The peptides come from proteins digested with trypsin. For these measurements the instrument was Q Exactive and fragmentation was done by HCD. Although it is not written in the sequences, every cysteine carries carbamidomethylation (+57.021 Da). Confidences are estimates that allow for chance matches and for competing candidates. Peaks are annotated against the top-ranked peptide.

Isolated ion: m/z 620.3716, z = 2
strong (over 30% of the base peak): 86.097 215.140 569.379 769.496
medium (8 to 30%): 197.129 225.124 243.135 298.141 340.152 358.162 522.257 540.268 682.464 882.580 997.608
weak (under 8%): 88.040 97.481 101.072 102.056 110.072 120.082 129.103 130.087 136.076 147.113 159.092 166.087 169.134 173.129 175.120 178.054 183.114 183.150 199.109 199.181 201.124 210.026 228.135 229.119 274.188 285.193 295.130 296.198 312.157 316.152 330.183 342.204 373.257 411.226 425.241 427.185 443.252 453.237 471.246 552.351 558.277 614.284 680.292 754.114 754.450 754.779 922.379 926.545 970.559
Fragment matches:
y1 175.120
y2 274.188
y3 373.257
y5 569.379
y5(2+) 285.193
y6 682.464
y7 769.496
y8 882.580
y9 997.608
b2 243.135
b3 358.162
b4 471.246
b5 558.277
y5-NH3 552.351
b2-H2O 225.124
b3-H2O 340.152
b4-H2O 453.237
b5-H2O 540.268
a1 102.056
a2 215.140
a4 443.252
internal PV-CO 169.134
internal LS-CO 173.129
internal LS-H2O 183.114
internal PV 197.129
internal LS 201.124
internal LD 229.119
internal PVV 296.198
internal DLS-H2O 298.141
internal DLS 316.152
internal LDL 342.204
imm. L/I 86.097
imm. D 88.040
Proposed sequence: ELDLSIPVVVR
How sure: 99%
Close rivals: none
Mods: none
Calculated mass: 1238.7234 Da
Error: +4.2 ppm
Explained intensity: 81%
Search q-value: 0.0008
Precursor neutral mass: 1238.729 Da
Stretches of unproven order: E1-L2, P7-V8